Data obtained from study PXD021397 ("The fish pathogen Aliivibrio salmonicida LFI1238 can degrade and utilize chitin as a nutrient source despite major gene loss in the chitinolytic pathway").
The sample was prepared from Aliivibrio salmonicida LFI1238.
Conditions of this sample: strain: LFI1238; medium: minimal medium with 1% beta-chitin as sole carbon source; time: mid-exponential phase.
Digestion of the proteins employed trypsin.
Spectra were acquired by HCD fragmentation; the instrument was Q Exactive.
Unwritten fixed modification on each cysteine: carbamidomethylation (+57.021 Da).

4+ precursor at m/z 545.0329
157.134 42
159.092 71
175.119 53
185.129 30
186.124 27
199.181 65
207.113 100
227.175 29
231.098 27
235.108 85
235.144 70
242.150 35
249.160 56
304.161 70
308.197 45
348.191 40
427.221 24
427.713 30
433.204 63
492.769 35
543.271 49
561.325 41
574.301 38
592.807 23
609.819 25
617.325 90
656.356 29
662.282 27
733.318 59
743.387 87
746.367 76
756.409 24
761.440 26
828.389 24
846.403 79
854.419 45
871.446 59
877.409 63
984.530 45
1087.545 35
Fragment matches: y5 (543.271); y6 (656.356); y7 (743.387); y8 (871.446); y9 (984.530); y9++ (492.769); y10++ (574.301); y11++ (609.819); b2 (186.124); b6 (662.282); b7 (733.318); b8 (846.403); y8-NH3 (854.419); y8-H2O++ (427.221); y8-NH3++ (427.713); b8-H2O (828.389); int(IAY) (348.191)
Sequence: GKTEMDALIAYLQSLGHAMK
Probability correct: 99%
Elemental formula: C95H157N25O29S2 | Monoisotopic mass: 2176.1020 Da | Bonds covered: 11 of 19 | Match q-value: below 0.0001 | Measured neutral mass: 2176.102 Da | Stretches of unproven order: G1-K2, T3-D6, G16-K20